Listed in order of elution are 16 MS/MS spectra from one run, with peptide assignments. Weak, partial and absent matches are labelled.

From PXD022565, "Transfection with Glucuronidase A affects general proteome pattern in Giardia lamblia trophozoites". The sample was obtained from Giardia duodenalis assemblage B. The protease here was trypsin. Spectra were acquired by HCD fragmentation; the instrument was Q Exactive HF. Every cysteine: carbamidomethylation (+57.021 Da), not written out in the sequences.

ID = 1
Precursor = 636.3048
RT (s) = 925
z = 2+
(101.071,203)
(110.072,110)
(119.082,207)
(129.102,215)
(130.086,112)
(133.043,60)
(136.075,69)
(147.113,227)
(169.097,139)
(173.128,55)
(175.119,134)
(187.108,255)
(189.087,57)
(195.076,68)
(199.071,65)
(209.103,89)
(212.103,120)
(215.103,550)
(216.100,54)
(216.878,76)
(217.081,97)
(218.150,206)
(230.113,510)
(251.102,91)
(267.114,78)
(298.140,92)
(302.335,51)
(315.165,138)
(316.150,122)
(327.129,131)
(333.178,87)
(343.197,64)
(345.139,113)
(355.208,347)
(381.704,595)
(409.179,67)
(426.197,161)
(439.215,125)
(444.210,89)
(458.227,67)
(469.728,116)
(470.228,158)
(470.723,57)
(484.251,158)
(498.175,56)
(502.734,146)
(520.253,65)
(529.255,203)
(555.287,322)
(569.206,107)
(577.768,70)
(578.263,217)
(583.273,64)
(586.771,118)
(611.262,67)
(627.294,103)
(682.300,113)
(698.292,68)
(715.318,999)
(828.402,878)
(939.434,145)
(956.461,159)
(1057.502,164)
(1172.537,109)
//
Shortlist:
- VDTQLCAEHAK	99%
Modifications: only the fixed ones
Explained intensity: 75%
Cleavages seen: 10 of 10
Observed mass: 1270.595 Da
What each peak is: y6 715.318, y7 828.402, b2 215.103, int TQ 230.113, y3 355.208, y5 555.287, a2 187.108, y1 147.113, y10-NH3(2+) 578.263, y1-H2O 129.102, y2 218.150, Q immonium 101.071, y9(2+) 529.255, y9 1057.502, b4-H2O 426.197, y8 956.461, y4 484.251, y8-NH3 939.434, int DTQ-H2O 327.129, b3 316.150, int TQ-H2O 212.103, y10(2+) 586.771, y8-H2O(2+) 469.728, int DTQ 345.139, y1-NH3 130.086, H immonium 110.072, y10 1172.537, parent-H2O(2+) 627.294, int DT 217.081, b3-H2O 298.140, b4 444.210, int HA 209.103, y10-H2O(2+) 577.768, y6-NH3 698.292, int AEHA 409.179, int DTQL 458.227, int DT-H2O 199.071, y9-H2O(2+) 520.253, int TQL 343.197, C(cam) immonium 133.043, int DT-CO 189.087, int CAEH 498.175

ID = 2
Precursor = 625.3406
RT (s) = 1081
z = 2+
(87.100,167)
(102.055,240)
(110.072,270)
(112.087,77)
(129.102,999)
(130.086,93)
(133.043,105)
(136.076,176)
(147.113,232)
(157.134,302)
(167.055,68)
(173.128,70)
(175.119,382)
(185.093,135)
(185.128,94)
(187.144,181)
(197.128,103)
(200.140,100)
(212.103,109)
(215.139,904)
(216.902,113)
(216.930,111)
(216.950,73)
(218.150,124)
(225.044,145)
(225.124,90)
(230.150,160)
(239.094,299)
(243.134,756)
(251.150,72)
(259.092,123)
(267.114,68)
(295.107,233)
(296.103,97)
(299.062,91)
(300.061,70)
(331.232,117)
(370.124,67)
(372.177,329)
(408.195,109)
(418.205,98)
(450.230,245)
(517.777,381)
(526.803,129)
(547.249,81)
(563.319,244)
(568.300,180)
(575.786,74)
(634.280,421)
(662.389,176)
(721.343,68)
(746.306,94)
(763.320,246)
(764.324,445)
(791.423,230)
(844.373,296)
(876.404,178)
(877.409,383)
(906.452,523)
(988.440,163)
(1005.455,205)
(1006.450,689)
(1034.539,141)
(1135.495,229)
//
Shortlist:
- LTKDEVISTSR picked at isotope +1	90%
Modifications: none
Explained intensity: 29%
Cleavages seen: 8 of 10
Observed mass: 1248.667 Da (M+1 peak)
What each peak is: b2 215.139, y8 906.452, y1 175.119, y9(2+) 517.777, y4 450.230, y5 563.319, E immonium 102.055, y7 791.423, a2 187.144, y10(2+) 568.300, y6 662.389, y9 1034.539, b2-H2O 197.128, R-NH3 immonium 112.087

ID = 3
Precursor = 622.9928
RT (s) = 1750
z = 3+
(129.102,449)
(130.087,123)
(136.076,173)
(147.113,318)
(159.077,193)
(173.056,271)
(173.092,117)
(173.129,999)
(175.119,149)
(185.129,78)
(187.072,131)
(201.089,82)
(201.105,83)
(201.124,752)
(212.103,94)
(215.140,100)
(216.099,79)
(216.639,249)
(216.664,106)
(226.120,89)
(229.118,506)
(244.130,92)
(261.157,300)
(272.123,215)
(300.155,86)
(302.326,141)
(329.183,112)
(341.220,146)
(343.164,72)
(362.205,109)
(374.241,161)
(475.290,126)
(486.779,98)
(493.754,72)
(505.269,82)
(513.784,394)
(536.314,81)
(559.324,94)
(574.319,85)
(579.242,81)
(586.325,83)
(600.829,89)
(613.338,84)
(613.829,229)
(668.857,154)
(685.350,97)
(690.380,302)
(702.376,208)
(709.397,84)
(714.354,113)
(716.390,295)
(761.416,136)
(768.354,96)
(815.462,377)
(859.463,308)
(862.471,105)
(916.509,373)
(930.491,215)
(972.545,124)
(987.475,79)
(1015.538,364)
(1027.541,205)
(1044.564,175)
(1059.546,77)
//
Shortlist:
- QAILKGDYDTASQLTNK picked at isotope +1	85%
Modifications: none
Explained intensity: 22%
Cleavages seen: 7 of 16
Observed mass: 1865.957 Da (M+1 peak)
What each peak is: y1-H2O 129.102, y1 147.113, y6 690.380, y2 261.157, Y immonium 136.076, y7 761.416, y4 475.290, y1-NH3 130.087, y3-NH3(2+) 173.092, y3 362.205, y8 862.471, y2-NH3 244.130, b7-NH3 709.397, y5-NH3 586.325, b9-NH3 987.475, b9-H2O(2+) 493.754

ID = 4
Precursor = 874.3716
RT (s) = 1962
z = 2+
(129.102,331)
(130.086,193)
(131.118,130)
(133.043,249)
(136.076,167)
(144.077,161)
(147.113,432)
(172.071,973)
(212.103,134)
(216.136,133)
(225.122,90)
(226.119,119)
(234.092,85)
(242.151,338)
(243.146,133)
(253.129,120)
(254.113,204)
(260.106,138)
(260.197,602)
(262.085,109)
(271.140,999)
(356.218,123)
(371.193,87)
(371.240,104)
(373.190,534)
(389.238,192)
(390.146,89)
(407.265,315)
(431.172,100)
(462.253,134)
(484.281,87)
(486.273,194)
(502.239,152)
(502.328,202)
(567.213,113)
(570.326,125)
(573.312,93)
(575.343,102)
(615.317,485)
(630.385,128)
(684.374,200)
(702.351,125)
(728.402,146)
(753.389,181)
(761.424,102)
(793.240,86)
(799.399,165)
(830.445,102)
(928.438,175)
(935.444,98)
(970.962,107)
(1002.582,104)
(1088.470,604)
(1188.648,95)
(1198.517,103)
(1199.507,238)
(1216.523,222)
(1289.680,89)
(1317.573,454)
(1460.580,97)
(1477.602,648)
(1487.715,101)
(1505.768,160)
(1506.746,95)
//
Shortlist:
- NGVCTQCEDNYFLK	99%
Modifications: only the fixed ones
Explained intensity: 62%
Cleavages seen: 12 of 13
Observed mass: 1746.729 Da
What each peak is: b3 271.140, b2 172.071, y11 1477.602, y8 1088.470, y2 260.197, y10 1317.573, y1 147.113, y1-H2O 129.102, y3 407.265, C(cam) immonium 133.043, y9-NH3 1199.507, y9 1216.523, b3-NH3 254.113, y5 684.374, y1-NH3 130.086, y7 928.438, Y immonium 136.076, y6 799.399, a2 144.077, int VC 260.106, a3 243.146, y4 570.326, b3-H2O 253.129, int CT 262.085, y9-H2O 1198.517, b4 431.172, y11-NH3 1460.580, int CTQ 390.146, int CT-CO 234.092

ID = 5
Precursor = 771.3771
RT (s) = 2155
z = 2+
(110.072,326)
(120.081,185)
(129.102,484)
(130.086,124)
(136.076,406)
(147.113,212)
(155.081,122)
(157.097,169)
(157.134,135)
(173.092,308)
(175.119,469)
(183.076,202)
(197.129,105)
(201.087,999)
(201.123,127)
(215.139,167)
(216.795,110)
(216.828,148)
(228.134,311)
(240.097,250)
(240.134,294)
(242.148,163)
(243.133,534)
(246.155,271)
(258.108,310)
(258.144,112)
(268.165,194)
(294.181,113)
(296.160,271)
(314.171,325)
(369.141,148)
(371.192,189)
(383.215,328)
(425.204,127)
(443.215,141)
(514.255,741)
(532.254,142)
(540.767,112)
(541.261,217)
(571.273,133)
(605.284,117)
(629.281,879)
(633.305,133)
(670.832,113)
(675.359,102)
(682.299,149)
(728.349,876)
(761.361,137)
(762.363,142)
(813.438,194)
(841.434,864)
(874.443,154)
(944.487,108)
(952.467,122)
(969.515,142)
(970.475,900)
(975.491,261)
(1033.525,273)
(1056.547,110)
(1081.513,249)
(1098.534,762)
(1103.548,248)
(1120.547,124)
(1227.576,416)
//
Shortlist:
- EALEQELVDMHAR picked at isotope +1	99%
Modifications: none
Explained intensity: 67%
Cleavages seen: 11 of 12
Observed mass: 1540.740 Da (M+1 peak)
What each peak is: b2 201.087, y8 970.475, y5 629.281, y6 728.349, y7 841.434, y9 1098.534, y4 514.255, int LE 243.133, y1 175.119, y10 1227.576, y3 383.215, H immonium 110.072, b3 314.171, int EQ 258.108, a2 173.092, y2 246.155, b3-H2O 296.160, int EQ-H2O 240.097, y9-NH3 1081.513, y9-NH3(2+) 541.261, b2-H2O 183.076, int LEQ 371.192, int LE-CO 215.139, b6-H2O 682.299, parent-NH3(2+) 762.363, b4 443.215, b5 571.273, b4-H2O 425.204, y8-H2O 952.467, y10-H2O(2+) 605.284, y11(2+) 670.832, y9-H2O(2+) 540.767

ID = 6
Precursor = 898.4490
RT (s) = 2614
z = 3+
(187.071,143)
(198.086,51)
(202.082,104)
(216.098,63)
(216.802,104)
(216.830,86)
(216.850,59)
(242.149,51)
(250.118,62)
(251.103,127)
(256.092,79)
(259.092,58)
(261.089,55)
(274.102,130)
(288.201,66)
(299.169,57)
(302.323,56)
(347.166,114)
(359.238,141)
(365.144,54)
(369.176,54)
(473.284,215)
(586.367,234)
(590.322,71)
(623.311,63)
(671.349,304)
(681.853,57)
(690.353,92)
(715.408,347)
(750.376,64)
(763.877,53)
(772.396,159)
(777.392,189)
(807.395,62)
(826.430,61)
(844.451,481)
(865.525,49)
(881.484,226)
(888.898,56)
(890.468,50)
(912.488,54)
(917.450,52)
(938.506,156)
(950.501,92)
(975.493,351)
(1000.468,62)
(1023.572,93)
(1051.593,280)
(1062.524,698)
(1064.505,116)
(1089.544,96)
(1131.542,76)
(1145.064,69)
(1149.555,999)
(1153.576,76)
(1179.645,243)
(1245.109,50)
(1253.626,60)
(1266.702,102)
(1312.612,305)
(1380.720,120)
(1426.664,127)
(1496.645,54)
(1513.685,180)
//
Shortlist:
- GESLQRPLGLQSNYSSMEELNALR picked at isotope +1	99%
Modifications: none
Explained intensity: 83%
Cleavages seen: 20 of 23
Observed mass: 2692.325 Da (M+1 peak)
What each peak is: y10 1149.555, y9 1062.524, y7 844.451, y8 975.493, y6 715.408, y11 1312.612, b6 671.349, b10 1051.593, b11 1179.645, y5 586.367, b8 881.484, y4 473.284, y13 1513.685, b14(2+) 772.396, b9 938.506, b2 187.071, y3 359.238, b3 274.102, int YS 251.103, y12 1426.664, b13 1380.720, int SN 202.082, y19(2+) 1089.544, b3-H2O 256.092, y20(2+) 1153.576, y10-H2O 1131.542, b11(2+) 590.322, y20-NH3(2+) 1145.064, y2 288.201, b7-H2O 750.376, int QS 216.098, b15-NH3(2+) 807.395, y7-H2O 826.430, y22(2+) 1253.626, int EE 259.092, int GLQ 299.169, b13-H2O(2+) 681.853, int ME 261.089, int SNY 365.144, b4-H2O 369.176, y13-NH3 1496.645, b14-NH3(2+) 763.877, int QS-H2O 198.086, int LQ 242.149, y22-NH3(2+) 1245.109

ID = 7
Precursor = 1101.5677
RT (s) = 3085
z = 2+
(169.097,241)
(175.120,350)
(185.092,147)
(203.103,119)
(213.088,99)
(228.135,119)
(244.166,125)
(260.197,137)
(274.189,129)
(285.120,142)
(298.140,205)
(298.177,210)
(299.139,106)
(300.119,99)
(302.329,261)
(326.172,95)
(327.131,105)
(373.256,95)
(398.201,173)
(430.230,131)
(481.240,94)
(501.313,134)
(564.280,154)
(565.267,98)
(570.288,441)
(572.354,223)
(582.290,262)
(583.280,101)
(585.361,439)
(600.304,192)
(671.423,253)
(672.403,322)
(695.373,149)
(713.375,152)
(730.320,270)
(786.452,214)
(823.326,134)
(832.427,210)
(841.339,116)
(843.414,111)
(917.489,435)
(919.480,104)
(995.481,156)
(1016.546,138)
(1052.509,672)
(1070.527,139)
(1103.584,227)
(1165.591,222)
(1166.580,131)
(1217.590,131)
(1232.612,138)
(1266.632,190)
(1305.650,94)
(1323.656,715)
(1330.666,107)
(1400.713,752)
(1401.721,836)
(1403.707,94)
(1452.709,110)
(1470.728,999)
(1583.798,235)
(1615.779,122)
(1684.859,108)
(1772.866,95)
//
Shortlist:
- TTINSTIFGTLGYCSPEVLK picked at isotope +1	99%
Modifications: only the fixed ones
Explained intensity: 41%
Cleavages seen: 14 of 19
Observed mass: 2201.121 Da (M+1 peak)
What each peak is: y13 1470.728, y12 1323.656, y9 1052.509, y5 585.361, y6 672.403, y14 1583.798, y10 1165.591, b3-H2O 298.177, y7 832.427, b6-H2O 600.304, y11 1266.632, y8 995.481, b7-H2O 713.375, b2-H2O 185.092, y2 260.197, b4 430.230, int IN 228.135, b2 203.103, y13-H2O 1452.709, y15 1684.859, int PEV 326.172, y12-H2O 1305.650

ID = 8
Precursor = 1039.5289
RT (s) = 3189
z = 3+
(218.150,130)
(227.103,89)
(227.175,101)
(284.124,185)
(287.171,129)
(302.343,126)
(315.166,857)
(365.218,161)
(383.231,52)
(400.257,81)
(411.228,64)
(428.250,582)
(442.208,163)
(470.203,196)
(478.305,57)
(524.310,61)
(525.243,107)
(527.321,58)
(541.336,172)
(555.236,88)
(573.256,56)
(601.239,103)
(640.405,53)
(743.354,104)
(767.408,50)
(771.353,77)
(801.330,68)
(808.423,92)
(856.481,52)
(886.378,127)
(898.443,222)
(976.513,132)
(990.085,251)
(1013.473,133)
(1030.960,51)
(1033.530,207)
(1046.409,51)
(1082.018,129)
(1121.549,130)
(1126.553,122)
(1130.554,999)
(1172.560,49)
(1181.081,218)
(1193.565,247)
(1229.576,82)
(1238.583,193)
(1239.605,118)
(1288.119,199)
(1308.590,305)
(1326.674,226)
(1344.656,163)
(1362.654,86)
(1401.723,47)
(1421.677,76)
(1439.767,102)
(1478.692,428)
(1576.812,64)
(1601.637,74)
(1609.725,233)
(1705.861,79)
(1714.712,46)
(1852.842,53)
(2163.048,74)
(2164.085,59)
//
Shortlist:
- SNIIIVDTPPGTSDEHLSIIDMYQSTIR picked at isotope +1	99%
Modifications: none
Explained intensity: 57%
Cleavages seen: 15 of 27
Observed mass: 3115.565 Da (M+1 peak)
What each peak is: y20(2+) 1130.554, b3 315.166, b4 428.250, y11 1326.674, y7 898.443, y21(2+) 1181.081, parent-NH3(3+) 1033.530, y23(2+) 1288.119, y22(2+) 1238.583, b5 541.336, y24(2+) 1344.656, y8 1013.473, y20-H2O(2+) 1121.549, y19(2+) 1082.018, a3 287.171, y9 1126.553, y12 1439.767, int II 227.175, y22-H2O(2+) 1229.576, a4 400.257, y14 1705.861, y19 2163.048, y13 1576.812, b4-NH3 411.228, b5-NH3 524.310, b6 640.405, b8 856.481, y6 767.408, y21-NH3(2+) 1172.560

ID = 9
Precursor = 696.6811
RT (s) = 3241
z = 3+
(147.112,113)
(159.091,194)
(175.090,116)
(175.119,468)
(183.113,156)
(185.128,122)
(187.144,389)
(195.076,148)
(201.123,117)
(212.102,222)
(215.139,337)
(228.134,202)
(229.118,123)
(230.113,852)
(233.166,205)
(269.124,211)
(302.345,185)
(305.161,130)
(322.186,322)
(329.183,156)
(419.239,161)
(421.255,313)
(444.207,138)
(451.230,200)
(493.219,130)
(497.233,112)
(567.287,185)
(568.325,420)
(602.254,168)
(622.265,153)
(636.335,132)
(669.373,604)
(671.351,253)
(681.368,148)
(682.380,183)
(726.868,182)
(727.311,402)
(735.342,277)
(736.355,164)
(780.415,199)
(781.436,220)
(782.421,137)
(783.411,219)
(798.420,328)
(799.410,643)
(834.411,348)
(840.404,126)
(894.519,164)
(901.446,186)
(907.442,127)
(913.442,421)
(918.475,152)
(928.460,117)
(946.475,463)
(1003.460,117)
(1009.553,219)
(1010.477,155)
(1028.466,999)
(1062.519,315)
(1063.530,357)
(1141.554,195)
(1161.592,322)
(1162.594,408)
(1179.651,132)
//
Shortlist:
- YSIHGLQFLDDETFVFR picked at isotope +1	99%
Modifications: none
Explained intensity: 35%
Cleavages seen: 11 of 16
Observed mass: 2087.021 Da (M+1 peak)
What each peak is: y8 1028.466, b7 799.410, y5 669.373, y1 175.119, b8 946.475, y7 913.442, y4 568.325, y6 798.420, y2 322.186, y3 421.255, b6 671.351, y9 1141.554, y2-NH3 305.161, b8-H2O 928.460

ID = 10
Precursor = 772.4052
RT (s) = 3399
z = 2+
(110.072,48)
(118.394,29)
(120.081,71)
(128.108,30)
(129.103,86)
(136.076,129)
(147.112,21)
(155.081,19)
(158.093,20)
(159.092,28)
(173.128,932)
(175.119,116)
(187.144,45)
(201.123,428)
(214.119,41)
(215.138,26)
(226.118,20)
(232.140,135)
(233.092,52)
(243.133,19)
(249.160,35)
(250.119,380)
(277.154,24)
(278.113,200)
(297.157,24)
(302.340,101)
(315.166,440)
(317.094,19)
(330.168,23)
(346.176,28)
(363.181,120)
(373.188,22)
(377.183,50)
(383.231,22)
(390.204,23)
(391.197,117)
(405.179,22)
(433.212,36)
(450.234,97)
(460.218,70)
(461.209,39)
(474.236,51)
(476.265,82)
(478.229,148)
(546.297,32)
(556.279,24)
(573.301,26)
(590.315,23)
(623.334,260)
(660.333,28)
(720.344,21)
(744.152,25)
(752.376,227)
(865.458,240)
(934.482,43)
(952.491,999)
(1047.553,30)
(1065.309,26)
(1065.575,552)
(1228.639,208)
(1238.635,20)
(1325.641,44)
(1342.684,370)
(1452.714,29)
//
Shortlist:
- TVNYLSLEFLMGR picked at isotope +1	99%
Modifications: none
Explained intensity: 87%
Cleavages seen: 11 of 12
Observed mass: 1542.796 Da (M+1 peak)
What each peak is: y8 952.491, a2 173.128, y9 1065.575, b3 315.166, b2 201.123, int NY-CO 250.119, y11 1342.684, y5 623.334, y7 865.458, y6 752.376, y10 1228.639, int NY 278.113, b4 478.229, y2 232.140, Y immonium 136.076, y3 363.181, int NYL 391.197, y1 175.119, a4 450.234, y4 476.265, F immonium 120.081, b4-H2O 460.218, int VNY 377.183, y8-H2O 934.482, int VN 214.119, int YL-CO 249.160, b6-H2O 660.333, b5-H2O 573.301, int LE-CO 215.138, int YL 277.154, b3-H2O 297.157, int LEF 390.204, int SLE 330.168, y1-NH3 158.093, int LE 243.133

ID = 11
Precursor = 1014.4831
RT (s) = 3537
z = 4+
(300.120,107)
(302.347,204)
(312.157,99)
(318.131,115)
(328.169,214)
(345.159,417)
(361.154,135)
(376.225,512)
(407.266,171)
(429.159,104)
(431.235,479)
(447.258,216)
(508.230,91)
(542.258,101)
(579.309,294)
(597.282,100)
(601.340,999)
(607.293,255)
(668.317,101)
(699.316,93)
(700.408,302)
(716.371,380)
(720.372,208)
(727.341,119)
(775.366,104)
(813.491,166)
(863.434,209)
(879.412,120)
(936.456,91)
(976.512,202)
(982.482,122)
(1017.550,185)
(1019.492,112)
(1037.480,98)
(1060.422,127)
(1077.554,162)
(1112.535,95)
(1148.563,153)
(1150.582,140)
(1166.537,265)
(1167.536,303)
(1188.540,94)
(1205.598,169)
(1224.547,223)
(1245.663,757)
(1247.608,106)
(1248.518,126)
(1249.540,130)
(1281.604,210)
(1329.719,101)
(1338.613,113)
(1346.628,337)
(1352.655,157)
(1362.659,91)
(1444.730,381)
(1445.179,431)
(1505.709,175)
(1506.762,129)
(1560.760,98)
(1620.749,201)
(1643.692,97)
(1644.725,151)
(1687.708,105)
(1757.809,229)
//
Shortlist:
- YVLACLSETEPVMLNGDYQLHDMEPATLFHGDFLK picked at isotope +1	75%
- YVLACLSETEPVMLN[Deamidated]GDYQLHDMEPATLFHGDFLK	20%
Deamidation and a 13C precursor both add about 1 Da.
Observed mass: 4053.903 Da (M+1 peak)
What each peak is (top candidate): y11 1245.663, b3 376.225, int LAC 345.159, y6 716.371, y23(2+) 1346.628, y20(2+) 1167.536, y5 579.309, b10 1166.537, b5 607.293, y15 1757.809, y21(2+) 1224.547, b4 447.258, int PVM 328.169, y7 863.434, b6 720.372, y8 976.512, y14 1620.749, y13 1505.709, y3 407.266, y9 1077.554, int CLS 361.154, y15(2+) 879.412, b9-H2O 1019.492, b9 1037.480, b8 936.456, b12 1362.659

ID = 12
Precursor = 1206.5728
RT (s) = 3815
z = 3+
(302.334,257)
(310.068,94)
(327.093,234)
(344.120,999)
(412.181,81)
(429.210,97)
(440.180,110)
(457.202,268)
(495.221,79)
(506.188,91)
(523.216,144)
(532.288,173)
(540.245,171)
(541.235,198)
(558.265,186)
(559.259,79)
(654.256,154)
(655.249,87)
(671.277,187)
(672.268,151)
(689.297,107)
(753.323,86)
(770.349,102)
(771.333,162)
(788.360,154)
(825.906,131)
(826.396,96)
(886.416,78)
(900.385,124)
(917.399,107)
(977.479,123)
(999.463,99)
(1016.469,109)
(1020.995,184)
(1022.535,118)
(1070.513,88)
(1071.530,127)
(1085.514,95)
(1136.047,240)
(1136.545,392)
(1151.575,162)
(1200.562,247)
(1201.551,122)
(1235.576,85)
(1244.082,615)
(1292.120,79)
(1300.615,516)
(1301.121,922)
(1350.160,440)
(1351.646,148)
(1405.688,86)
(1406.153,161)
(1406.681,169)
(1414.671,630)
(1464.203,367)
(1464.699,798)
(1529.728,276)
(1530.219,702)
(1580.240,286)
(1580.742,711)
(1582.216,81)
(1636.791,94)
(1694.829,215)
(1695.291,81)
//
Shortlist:
- NNDLTMVEVLSETESGFVNNRDETALFLACAR picked at isotope +2	99%
Modifications: only the fixed ones
Explained intensity: 80%
Cleavages seen: 16 of 31
Observed mass: 3616.697 Da (M+2 peak)
What each peak is: b3 344.120, y23(2+) isotope 1301.121, y26(2+) isotope 1464.699, y28(2+) isotope 1580.742, y27(2+) isotope 1530.219, y25(2+) 1414.671, y22(2+) 1244.082, y23(2+) 1300.615, y24(2+) 1350.160, y20(2+) isotope 1136.545, y26(2+) 1464.203, y28(2+) 1580.240, y27(2+) 1529.728, b4 457.202, y21(2+) 1200.562, y20(2+) 1136.047, b3-NH3 327.093, b6-H2O 671.277, y18(2+) 1020.995, b5-H2O 540.245, y12-NH3 isotope 1406.681, b7-NH3 771.333, y10 1151.575, y25-NH3(2+) 1406.153, b7 788.360, b6-NH3 672.268, y14(2+) 825.906, b8-NH3 900.385, y17(2+) 977.479, y9 1022.535, b4-NH3 440.180, b9 1016.469, b6 689.297, b8 917.399, b7-H2O 770.349, a4 429.210, y19(2+) 1085.514, y29(2+) 1636.791, y12-NH3 1405.688, y22-NH3(2+) 1235.576, y23-NH3(2+) 1292.120

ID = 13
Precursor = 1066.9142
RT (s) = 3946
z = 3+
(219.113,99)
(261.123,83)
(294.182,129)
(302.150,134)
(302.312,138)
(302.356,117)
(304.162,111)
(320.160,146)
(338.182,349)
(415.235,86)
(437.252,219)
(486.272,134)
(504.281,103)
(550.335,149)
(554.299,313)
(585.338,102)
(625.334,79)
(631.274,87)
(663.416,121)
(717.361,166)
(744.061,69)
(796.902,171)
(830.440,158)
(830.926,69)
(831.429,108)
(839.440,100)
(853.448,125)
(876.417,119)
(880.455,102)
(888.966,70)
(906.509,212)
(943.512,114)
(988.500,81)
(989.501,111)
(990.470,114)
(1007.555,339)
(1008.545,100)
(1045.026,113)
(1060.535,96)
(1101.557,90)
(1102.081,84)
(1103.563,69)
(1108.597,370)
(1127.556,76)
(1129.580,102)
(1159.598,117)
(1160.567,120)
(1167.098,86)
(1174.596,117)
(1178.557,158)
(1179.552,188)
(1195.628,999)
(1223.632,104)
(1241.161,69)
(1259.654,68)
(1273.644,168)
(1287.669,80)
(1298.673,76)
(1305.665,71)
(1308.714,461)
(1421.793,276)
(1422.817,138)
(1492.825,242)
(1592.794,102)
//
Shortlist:
- FATLAVNPLEHLGDNIALLSTTNELLVYR picked at isotope +1	99%
Modifications: none
Explained intensity: 54%
Cleavages seen: 16 of 28
Observed mass: 3197.721 Da (M+1 peak)
What each peak is: y10 1195.628, y11 1308.714, y9 1108.597, y2 338.182, y8 1007.555, y12 1421.793, y13 1492.825, y3 437.252, y7 906.509, b15(2+) 796.902, y4 550.335, b3 320.160, b3-H2O 302.150, b5-H2O 486.272, b16(2+) 853.448, y5 663.416, b5 504.281, b17-NH3(2+) 880.455, b15 1592.794, b6-H2O 585.338, b2 219.113, b4-H2O 415.235, b17(2+) 888.966, y22(2+) 1241.161, b24-NH3(2+) 1259.654

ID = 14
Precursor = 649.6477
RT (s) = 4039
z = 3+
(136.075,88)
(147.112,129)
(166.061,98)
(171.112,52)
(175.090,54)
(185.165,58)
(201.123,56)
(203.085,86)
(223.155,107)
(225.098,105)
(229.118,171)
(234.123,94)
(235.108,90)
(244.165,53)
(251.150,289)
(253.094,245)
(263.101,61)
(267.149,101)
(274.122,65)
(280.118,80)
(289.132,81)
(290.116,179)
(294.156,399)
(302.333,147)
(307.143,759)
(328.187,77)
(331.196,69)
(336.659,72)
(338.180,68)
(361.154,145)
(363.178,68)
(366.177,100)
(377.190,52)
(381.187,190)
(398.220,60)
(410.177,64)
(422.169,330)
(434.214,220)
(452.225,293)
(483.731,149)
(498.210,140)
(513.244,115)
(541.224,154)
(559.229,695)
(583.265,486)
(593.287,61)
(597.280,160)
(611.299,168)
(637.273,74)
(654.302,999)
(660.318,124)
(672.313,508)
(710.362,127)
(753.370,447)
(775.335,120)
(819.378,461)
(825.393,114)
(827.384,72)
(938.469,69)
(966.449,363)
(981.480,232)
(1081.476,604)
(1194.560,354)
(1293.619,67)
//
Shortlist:
- [Carbamyl]-LHSAMAVLDFFLHDCK	85%
Modifications: carbamylation on the N-terminus
Explained intensity: 84%
Cleavages seen: 14 of 15
Observed mass: 1945.921 Da
What each peak is: b6 654.302, y2 307.143, y4 559.229, y8 1081.476, y5 672.313, b5 583.265, y6 819.378, b7 753.370, b2 294.156, y7 966.449, y9 1194.560, y3 422.169, b4 452.225, int LH 251.150, int HD 253.094, b9 981.480, b4-H2O 434.214, b3 381.187, y2-NH3 290.116, int LD 229.118, y4-H2O 541.224, y7(2+) 483.731, int SAMA 361.154, y1 147.112, int FLHD 513.244, int LH-CO 223.155, int HS 225.098, int LHD 366.177, int DF-CO 235.108, int AM 203.085, y2-H2O 289.132, y4(2+) 280.118, int VLD 328.187, y14(2+) 827.384, y5(2+) 336.659, b3-H2O 363.178, y10 1293.619, int AMA 274.122, int DF 263.101, int FLH 398.220, int LD-CO 201.123, int AM-CO 175.090, int AV 171.112, b7(2+) 377.190

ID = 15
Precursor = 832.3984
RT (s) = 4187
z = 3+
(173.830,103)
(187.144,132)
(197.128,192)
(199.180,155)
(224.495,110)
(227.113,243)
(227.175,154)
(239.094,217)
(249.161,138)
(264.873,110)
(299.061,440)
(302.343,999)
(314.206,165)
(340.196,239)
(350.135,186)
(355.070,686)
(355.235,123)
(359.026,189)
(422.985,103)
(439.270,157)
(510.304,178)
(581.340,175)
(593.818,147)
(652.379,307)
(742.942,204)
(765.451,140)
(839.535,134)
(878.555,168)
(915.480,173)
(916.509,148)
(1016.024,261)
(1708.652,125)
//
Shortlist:
- SCCIATLAFDDEAYLIAAAVLAH	90%
Modifications: only the fixed ones
Explained intensity: 25%
Cleavages seen: 8 of 22
Observed mass: 2494.173 Da
What each peak is: y7 652.379, y2 227.113, y3 340.196, y5 510.304, y6 581.340, y9 878.555, y4 439.270, y8 765.451, int AAVL 355.235

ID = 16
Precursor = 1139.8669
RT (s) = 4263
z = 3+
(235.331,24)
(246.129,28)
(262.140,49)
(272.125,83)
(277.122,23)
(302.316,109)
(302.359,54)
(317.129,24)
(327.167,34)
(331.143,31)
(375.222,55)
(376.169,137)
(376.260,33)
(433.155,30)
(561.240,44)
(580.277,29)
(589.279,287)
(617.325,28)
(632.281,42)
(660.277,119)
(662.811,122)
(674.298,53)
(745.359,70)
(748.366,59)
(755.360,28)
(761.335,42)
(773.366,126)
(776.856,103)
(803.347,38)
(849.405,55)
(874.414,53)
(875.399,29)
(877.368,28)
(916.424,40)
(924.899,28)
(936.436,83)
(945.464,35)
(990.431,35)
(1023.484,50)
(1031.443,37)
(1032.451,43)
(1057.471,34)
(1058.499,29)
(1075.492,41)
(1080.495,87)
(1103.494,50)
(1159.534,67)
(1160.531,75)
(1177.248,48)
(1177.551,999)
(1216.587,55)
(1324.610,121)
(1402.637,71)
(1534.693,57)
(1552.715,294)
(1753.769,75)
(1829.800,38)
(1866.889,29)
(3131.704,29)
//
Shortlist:
- GVDMWAIGCILGEM[Oxidation]LGGSPMFPGSSTMNQLDK picked at isotope +2	90%
Modifications: oxidation on M14
Explained intensity: 76%
Cleavages seen: 20 of 31
Observed mass: 3416.579 Da (M+2 peak)
What each peak is: y11 1177.551, y14 1552.715, y11(2+) 589.279, int PMF 376.169, b7 773.366, y12(2+) 662.811, y12 1324.610, b6 660.277, y14(2+) 776.856, y10 1080.495, b3 272.125, y8 936.436, y17 1753.769, y11-NH3 1160.531, b13 1402.637, y11-H2O 1159.534, y6 748.366, y14-H2O 1534.693, y3 375.222, b11 1216.587, y7 849.405, y9 1023.484, b10 1103.494, y2 262.140, b9 990.431, int IGC 331.143, int DMW 433.155, y18 1866.889, y11-H2O(2+) 580.277, y5 617.325, b7-H2O 755.360